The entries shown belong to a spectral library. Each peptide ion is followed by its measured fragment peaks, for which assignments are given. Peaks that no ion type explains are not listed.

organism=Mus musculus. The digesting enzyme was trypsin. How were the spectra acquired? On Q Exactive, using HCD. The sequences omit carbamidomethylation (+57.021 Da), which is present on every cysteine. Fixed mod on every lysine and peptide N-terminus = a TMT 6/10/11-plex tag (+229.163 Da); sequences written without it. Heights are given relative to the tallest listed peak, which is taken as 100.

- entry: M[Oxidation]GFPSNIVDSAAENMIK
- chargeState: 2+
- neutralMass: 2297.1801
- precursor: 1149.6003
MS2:
- 120.08 | 6 "imm. F"
- 230.17 | 100 "whole tag"
- 299.14 | 6 "int PSN"
- 370.23 | 33 "b2-CH4SO"
- 376.28 | 66 "y1"
- 377.21 | 5 "b1"
- 434.23 | 10 "b2"
- 489.36 | 21 "y2"
- 517.30 | 50 "b3-CH4SO"
- 553.30 | 10 "a3"
- 581.30 | 14 "b3"
- 620.40 | 11 "y3"
- 734.45 | 18 "y4"
- 815.43 | 19 "b6-CH4SO"
- 863.49 | 5 "y5"
- 928.51 | 10 "b7-CH4SO"
- 934.52 | 9 "y6"
- 1092.59 | 12 "y8"
- 1117.60 | 9 "prec-CH4SO(2+)"
- 1118.10 | 19 "prec-CH4SO(2+) 13C"
- 1142.61 | 13 "b9-CH4SO"
- 1207.61 | 5 "y9"
Estimated probability: 0.99